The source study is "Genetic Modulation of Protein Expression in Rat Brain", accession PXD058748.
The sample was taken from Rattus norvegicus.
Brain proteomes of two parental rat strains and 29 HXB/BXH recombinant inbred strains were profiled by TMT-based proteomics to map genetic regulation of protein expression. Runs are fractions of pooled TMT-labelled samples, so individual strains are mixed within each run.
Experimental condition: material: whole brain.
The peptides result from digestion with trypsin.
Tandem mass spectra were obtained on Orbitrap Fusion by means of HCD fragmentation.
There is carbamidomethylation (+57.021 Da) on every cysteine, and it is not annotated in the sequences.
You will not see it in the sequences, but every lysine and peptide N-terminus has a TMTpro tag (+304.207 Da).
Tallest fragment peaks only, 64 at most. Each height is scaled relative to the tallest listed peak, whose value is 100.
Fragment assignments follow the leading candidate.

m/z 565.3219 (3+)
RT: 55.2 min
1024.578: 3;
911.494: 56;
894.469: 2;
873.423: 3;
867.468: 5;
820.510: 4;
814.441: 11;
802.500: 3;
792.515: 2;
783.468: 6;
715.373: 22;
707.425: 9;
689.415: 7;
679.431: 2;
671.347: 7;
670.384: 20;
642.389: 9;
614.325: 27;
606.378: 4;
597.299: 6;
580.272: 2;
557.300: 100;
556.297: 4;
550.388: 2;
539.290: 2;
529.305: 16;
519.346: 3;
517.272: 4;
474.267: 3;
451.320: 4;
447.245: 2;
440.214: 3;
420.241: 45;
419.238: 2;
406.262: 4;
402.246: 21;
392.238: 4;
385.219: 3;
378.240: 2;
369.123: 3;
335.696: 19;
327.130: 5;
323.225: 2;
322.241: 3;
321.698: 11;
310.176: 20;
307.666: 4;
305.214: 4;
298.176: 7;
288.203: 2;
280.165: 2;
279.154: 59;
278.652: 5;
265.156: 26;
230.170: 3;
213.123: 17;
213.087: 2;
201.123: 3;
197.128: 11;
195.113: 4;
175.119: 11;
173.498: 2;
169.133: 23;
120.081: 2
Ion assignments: {"int PV-CO": 169.133, "y1+": 175.119, "int PV": 197.128, "int VT": 201.123, "int PD": 213.087, "b2++": 279.154, "int PVT-H2O": 280.165, "y2+": 288.203, "int PVT": 298.176, "whole tag": 305.214, "y5++": 307.666, "int PDN": 327.130, "b3++": 335.696, "y3-NH3+": 385.219, "b4++": 392.238, "y3+": 402.246, "b1+": 420.241, "int PDNI": 440.214, "y8-H2O++": 447.245, "y4+": 517.272, "a2+": 529.305, "b2-H2O+": 539.290, "b2+": 557.300, "y5-NH3+": 597.299, "y5+": 614.325, "a3+": 642.389, "b3+": 670.384, "y6+": 715.373, "b4+": 783.468, "y7+": 814.441, "y8-NH3+": 894.469, "y8+": 911.494, "y9+": 1024.578}
Top hit: DHLLPVTPDNIR
ID confidence: very strong, 99%
Competing matches: none in contention
Chemical formula: C69[13C]7H125N19[15N]2O22
Theoretical neutral mass: 1692.9484 Da
Intensity explained: 75%
Protein match: Inter-alpha-trypsin inhibitor heavy chain 5 (Itih5, M0RAR2)
Measured neutral mass: 1692.944 Da